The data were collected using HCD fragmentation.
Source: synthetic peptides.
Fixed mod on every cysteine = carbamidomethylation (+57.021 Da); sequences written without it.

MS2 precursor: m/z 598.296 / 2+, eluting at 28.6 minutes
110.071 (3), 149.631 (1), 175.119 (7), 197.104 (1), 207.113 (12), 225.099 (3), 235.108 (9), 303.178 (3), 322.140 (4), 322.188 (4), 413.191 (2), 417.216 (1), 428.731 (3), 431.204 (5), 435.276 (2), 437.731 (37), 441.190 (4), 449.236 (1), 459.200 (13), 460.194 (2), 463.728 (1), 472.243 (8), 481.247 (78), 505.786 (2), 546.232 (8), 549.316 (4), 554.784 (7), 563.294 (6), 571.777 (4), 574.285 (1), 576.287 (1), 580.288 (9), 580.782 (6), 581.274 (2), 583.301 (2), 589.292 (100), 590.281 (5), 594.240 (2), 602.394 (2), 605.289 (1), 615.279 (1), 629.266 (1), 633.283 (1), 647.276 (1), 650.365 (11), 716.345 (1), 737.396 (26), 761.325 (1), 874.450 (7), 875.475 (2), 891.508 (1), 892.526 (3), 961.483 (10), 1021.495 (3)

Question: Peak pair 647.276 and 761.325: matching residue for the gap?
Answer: That is a gap of 114.049, so it matches asparagine (N) (residue mass 114.043).

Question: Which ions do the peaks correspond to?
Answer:
- 175.119: y1 +R
- 322.188: y2 +F
- 435.276: y3 +L
- 549.316: y4 +N
- 650.365: y5 +T
- 737.396: y6 +S
- 874.450: y7 +H
- 437.731: y7²⁺
- 961.483: y8 +S
- 481.247: y8²⁺
- 554.784: y9²⁺ +F
- 235.108: b2 +SF
- 322.140: b3 +S
- 459.200: b4 +H
- 546.232: b5 +S
- 647.276: b6 +T
- 761.325: b7 +N
- 428.731: y7-H2O²⁺
- 472.243: y8-H2O²⁺
- 441.190: b4-H2O
- 629.266: b6-H2O
- 207.113: a2
- 431.204: a4
- 589.292: precursor-H2O²⁺
- 197.104: int. SH-CO
- 225.099: int. SH
- 110.071: immonium H

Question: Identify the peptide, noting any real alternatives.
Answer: SFSHSTNLFR (prob. 99%)